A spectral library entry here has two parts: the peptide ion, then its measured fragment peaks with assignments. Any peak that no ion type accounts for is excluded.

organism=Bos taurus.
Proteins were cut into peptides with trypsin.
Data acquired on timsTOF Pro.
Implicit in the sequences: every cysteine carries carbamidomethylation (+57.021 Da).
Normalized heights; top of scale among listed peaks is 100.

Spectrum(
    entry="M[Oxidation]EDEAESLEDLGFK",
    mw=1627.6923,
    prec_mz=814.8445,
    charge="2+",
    mz=np.array([213.09, 249.09, 277.08, 316.11, 351.20, 392.11, 457.15, 464.28, 493.15, 503.14, 521.15, 579.31, 592.19, 703.22, 708.35, 721.23, 790.24, 808.26, 821.43, 908.46, 1037.51, 1108.54, 1165.42, 1237.59, 1352.61, 1628.69]),
    relInt=np.array([3, 6, 7, 2, 14, 12, 2, 8, 6, 7, 23, 6, 21, 2, 16, 17, 2, 5, 9, 34, 29, 26, 3, 14, 17, 100]),
    ion=["b2-CH4SO", "a2", "b2", "int. DEA", "y3", "b3", "b4-CH4SO", "y4", "a4", "b4-H2O", "b4", "y5", "b5", "b6-H2O", "y6", "b6", "b7-H2O", "b7", "y7", "y8", "y9", "y10", "b10", "y11", "y12", "prec"]
)
Posterior probability: 0.99